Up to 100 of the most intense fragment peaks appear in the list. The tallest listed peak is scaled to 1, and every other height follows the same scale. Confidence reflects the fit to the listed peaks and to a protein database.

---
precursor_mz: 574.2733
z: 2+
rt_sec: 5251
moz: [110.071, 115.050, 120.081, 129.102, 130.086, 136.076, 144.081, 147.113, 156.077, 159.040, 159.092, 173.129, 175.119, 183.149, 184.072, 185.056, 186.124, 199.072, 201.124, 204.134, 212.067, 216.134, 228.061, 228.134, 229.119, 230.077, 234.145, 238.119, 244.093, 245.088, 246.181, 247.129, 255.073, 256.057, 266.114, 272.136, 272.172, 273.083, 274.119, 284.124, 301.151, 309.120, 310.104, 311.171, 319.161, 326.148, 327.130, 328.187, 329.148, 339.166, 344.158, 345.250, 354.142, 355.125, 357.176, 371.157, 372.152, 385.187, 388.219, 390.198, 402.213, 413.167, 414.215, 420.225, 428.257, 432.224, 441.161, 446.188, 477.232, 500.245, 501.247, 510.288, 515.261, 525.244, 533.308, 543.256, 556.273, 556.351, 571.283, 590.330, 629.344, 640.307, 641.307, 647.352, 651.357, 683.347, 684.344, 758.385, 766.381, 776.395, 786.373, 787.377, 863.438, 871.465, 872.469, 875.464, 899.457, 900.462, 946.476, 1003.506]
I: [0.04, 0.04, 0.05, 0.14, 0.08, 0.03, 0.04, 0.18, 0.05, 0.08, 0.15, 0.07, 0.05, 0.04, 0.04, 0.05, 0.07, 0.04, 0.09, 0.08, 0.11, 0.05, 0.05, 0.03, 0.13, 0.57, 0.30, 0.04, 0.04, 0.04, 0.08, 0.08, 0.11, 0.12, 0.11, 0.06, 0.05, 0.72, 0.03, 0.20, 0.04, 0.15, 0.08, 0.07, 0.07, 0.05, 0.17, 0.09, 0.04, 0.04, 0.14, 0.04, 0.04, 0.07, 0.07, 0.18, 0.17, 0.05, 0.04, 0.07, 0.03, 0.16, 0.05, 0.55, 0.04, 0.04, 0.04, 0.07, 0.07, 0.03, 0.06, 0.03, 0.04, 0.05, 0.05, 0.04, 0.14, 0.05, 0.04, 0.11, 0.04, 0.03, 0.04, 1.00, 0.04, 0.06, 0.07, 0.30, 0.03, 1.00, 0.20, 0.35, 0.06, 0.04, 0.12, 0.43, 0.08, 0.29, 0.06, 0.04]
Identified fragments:
y1 +K	147.113
y2 +S	234.145
y3 +W	420.225
y4 +I	533.308
y5 +G	590.330
y6 +G	647.352
y7 +E	776.395
y8 +V	875.464
b1 +(carb)-D	159.040
b2 +N	273.083
b3 +V	372.152
y1-H2O	129.102
y1-NH3	130.086
y2-H2O	216.134
y3-H2O	402.213
y6-H2O	629.344
y7-H2O	758.385
b2-H2O	255.073
b2-NH3	256.057
b3-H2O	354.142
b3-NH3	355.125
a2	245.088
a3	344.158
internal-GG	115.050
internal-VE-CO	201.124
internal-GGI	228.134
internal-VE	229.119
internal-EGG	244.093
internal-WS	274.119
internal-EGGI	357.176
internal-GGIW	414.215
imm W	159.092
Assignment: (carb)-DNVEGGIWSK - 65%
Measured neutral mass: 1146.532 Da

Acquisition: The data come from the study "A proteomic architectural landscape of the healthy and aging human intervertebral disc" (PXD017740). Species: Homo sapiens. Digested with trypsin. Precursors were fragmented using HCD; instrument: Orbitrap Fusion Lumos.